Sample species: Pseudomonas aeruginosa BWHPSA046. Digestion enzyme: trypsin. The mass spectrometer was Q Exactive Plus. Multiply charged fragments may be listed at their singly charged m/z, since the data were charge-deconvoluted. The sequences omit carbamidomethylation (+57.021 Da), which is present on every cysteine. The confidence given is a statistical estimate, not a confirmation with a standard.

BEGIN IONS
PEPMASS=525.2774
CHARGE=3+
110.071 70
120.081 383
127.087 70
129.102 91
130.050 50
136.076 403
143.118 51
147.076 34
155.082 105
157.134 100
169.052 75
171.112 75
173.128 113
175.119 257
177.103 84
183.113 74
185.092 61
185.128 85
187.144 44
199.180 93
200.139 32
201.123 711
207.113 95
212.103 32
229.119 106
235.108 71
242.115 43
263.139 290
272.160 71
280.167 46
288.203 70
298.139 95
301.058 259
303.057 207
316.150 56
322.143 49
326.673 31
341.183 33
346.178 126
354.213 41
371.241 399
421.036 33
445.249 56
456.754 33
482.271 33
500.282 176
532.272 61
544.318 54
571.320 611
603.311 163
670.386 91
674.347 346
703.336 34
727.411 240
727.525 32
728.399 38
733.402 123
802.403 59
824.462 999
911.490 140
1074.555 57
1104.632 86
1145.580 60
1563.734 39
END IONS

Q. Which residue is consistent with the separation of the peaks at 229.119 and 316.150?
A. The step is 87.031; serine (S) has residue mass 87.032 and matches it.

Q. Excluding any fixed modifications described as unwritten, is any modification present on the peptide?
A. No.

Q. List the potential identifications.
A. DLSLAYSPGVAEPVR
Estimated probability: 0.99

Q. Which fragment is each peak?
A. 127.087 [internal PG-CO], 136.076 [imm(Y)], 143.118 [internal VA-CO], 155.082 [internal PG], 157.134 [internal LA-CO], 171.112 [internal VA], 175.119 [y1], 185.092 [internal SP], 185.128 [internal LA], 201.123 [a2], 207.113 [internal AY-CO], 229.119 [b2], 235.108 [internal AY], 242.115 [internal SPG], 272.160 [internal SLA], 298.139 [b3-H2O], 316.150 [b3], 341.183 [internal SPGV], 354.213 [y3-NH3], 371.241 [y3], 482.271 [y4-H2O], 500.282 [y4], 571.320 [y5], 670.386 [y6], 727.411 [y7], 824.462 [y8], 911.490 [y9], 1074.555 [b11], 1145.580 [y11]

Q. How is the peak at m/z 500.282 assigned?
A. You are looking at y4 at m/z 500.282, which corresponds to the last 4 residues (EPVR), charge 1+.

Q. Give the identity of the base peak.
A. The peak at m/z 824.462 comes from y8, that is, the last 8 residues (PGVAEPVR), charge 1+.

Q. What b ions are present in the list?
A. b2, b3 and b11.

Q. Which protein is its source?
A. NADP-dependent malic enzyme (GNQ48_04050, A0A071L4M6), residues 33 to 47; number of other genes with the same peptide: 4.